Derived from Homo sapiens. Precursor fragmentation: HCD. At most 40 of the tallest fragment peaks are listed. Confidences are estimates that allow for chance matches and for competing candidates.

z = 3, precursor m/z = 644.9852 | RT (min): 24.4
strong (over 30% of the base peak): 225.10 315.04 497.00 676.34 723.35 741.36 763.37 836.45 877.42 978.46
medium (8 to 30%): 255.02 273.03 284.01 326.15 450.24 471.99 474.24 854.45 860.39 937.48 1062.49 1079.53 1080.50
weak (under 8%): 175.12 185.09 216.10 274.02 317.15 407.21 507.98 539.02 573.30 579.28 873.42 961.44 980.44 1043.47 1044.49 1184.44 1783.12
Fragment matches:
y1 175.12
internal SP 185.09
internal TN 216.10
b2 225.10
internal TTN 317.15
b3 326.15
b4-H2O 407.21
y4 450.24
y5 579.28
y6 676.34
b8-H2O 723.35
b8 741.36
y7 763.37
b9-H2O 836.45
b9 854.45
y8-NH3 860.39
y8 877.42
b10-H2O 937.48
y9-NH3 961.44
y9 978.46
y10-NH3 1062.49
y10 1079.53
Proposed peptide: SHTVTGGTITTNSPETSSR [near certain, 99%]
Elemental formula: C77H129N25O33 | Theoretical neutral mass: 1931.9185 Da | Error: +7.9 ppm | Share of listed intensity explained: 69% | Bond coverage: 11 of 18 | Protein match: Leukosialin (SPN, P16150) | Residues: 127-145 | Protein's organism: Homo sapiens | Neutral mass: 1931.934 Da | Order not shown by the fragments: S1-H2, V4-T8, T16-S18